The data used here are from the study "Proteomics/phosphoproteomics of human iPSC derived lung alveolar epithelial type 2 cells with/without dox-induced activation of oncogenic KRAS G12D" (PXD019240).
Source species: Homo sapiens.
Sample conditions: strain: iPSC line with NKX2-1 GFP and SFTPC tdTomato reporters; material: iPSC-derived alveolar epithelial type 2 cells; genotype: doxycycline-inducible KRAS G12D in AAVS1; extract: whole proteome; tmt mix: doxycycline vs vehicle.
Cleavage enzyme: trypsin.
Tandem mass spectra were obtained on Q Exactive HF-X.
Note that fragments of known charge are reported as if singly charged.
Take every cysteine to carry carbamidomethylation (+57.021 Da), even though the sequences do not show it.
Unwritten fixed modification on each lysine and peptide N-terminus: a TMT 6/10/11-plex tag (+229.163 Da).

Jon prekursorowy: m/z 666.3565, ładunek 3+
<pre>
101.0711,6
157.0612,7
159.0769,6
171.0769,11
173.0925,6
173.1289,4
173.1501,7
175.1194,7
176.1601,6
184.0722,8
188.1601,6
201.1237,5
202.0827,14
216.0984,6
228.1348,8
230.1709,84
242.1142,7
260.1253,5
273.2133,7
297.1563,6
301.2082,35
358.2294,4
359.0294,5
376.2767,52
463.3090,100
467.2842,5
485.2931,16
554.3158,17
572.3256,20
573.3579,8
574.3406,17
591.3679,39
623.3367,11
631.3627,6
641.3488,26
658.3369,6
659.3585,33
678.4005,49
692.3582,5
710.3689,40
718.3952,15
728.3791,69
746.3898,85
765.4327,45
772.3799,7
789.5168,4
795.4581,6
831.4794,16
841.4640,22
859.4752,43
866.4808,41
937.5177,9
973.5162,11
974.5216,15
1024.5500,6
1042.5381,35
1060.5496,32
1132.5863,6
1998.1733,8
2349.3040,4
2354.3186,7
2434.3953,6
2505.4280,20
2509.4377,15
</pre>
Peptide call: APSSSSLNSATSSQSK
Est. probability: 0.99
Calculated monoisotopic mass: 1996.0479 Da
Precursor error: -0.1 ppm
Order not fixed by the main ion series: P2-S3
Identified fragments: 101.0711 (imm Q); 159.0769 (int. SA); 173.0925 (int. AT); 173.1289 (int. SL-28); 184.0722 (int. NS-18); 201.1237 (int. SL); 202.0827 (int. NS); 216.0984 (int. SQ); 228.1348 (int. LN); 230.1709 (whole tag); 242.1142 (int. SAT-18); 260.1253 (int. SAT); 273.2133 (a1); 301.2082 (b1); 376.2767 (y1); 463.3090 (y2); 467.2842 (b3-18); 485.2931 (b3); 554.3158 (b4-18); 572.3256 (b4); 573.3579 (y3-18); 574.3406 (y3-17); 591.3679 (y3); 631.3627 (a5); 641.3488 (b5-18); 659.3585 (b5); 678.4005 (y4); 718.3952 (a6); 728.3791 (b6-18); 746.3898 (b6); 765.4327 (y5); 831.4794 (a7); 841.4640 (b7-18); 859.4752 (b7); 866.4808 (y6); 937.5177 (y7); 973.5162 (b8); 1024.5500 (y8); 1042.5381 (b9-18); 1060.5496 (b9)